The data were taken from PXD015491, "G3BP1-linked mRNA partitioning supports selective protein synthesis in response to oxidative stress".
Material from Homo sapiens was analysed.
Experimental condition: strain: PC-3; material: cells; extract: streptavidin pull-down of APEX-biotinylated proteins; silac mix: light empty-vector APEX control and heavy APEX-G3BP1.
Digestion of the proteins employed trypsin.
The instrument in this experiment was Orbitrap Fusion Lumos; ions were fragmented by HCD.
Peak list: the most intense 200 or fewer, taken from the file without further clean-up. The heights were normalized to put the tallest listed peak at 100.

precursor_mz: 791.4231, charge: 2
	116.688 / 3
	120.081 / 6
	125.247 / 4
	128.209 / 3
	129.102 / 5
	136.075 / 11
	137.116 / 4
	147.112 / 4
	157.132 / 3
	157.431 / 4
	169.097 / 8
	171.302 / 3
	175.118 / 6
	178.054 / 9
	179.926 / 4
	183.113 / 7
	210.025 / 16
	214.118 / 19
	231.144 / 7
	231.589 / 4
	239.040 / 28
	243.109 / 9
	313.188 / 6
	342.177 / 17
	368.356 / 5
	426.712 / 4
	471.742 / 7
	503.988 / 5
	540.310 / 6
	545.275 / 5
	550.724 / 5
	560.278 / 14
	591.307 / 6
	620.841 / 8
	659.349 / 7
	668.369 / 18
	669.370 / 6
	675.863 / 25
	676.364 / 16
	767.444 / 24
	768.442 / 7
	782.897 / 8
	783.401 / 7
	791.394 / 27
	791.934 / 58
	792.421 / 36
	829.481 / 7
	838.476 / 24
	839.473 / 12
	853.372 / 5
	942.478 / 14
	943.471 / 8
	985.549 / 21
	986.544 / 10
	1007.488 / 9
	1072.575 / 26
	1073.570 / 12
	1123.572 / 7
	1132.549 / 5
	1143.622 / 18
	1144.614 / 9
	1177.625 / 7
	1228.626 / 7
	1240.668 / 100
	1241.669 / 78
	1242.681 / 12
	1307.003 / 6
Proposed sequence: VNQPASFAVQLNGAR[Label:13C(6)15N(4)], probability 0.99
Chemical formula: C62[13C]6H110N18[15N]4O21
Calculated mass: 1580.8299 Da
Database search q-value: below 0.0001
Source protein: Filamin-C (FLNC, Q14315)
Neutral mass: 1580.832 Da
Stretches of unproven order: V1-N2, L11-N12, G13-R15
Interpreted peaks: 120.081 imm. F, 169.097 int PA, 214.118 b2+, 243.109 int NQ, 313.188 y3+, 342.177 b3+, 540.310 y5+, 620.841 y12++, 668.369 y6+, 669.370 y6+ isotope, 675.863 y13-H2O++, 676.364 y13-H2O++ isotope, 767.444 y7+, 768.442 y7+ isotope, 782.897 prec-NH3++, 783.401 prec-NH3++ isotope, 838.476 y8+, 839.473 y8+ isotope, 985.549 y9+, 986.544 y9+ isotope, 1072.575 y10+, 1073.570 y10+ isotope, 1143.622 y11+, 1240.668 y12+, 1241.669 y12+ isotope, 1242.681 y12+ 2nd isotope